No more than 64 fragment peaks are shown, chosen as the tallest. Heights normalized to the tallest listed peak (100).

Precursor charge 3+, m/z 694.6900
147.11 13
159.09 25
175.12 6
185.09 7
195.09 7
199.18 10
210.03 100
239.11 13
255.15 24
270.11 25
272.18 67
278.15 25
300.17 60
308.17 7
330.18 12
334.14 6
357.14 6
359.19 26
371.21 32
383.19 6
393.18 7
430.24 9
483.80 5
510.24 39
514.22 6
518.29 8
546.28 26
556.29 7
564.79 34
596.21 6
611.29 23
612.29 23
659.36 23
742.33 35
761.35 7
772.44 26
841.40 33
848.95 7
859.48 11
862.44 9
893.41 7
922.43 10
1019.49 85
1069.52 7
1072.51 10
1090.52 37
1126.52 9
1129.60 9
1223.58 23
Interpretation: THIGHLLSPGDLVMAFDMK (high, 99%)
Mass error: +2.1 ppm
Matched intensity: 39%
Cleavages seen: 13 of 18
Taxon: Caenorhabditis elegans
Observed mass: 2081.048 Da
Stretches of unproven order: T1-H2, I3-H5, G10-D11, A15-F16
Matched peaks: 147.11 is y1 | 239.11 is b2 | 270.11 is int(PGD) | 278.15 is y2 | 308.17 is int(HIG) | 330.18 is b6^2+ | 357.14 is int(SPGD) | 383.19 is int(PGDL) | 393.18 is y3 | 430.24 is b8^2+ | 518.29 is a5 | 546.28 is b5 | 564.79 is b11^2+ | 611.29 is y5 | 612.29 is y11^2+ | 659.36 is b6 | 742.33 is y6 | 772.44 is b7 | 841.40 is y7 | 859.48 is b8 | 1126.52 is y10 | 1223.58 is y11

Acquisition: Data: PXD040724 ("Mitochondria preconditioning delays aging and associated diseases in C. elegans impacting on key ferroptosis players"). Derived from Caenorhabditis elegans. The study asks whether mild iron depletion, through frataxin silencing or the iron chelator bipyridine, protects C. elegans against hypoxia-, age- and proteotoxicity-induced neuromuscular decline, possibly by counteracting ferroptosis. Proteomics of worm lysates was used to examine the mechanism. The sample: material: whole worms; extract: tryptic digest of worm lysate. Digestion of the proteins employed trypsin. For these measurements the instrument was Q Exactive.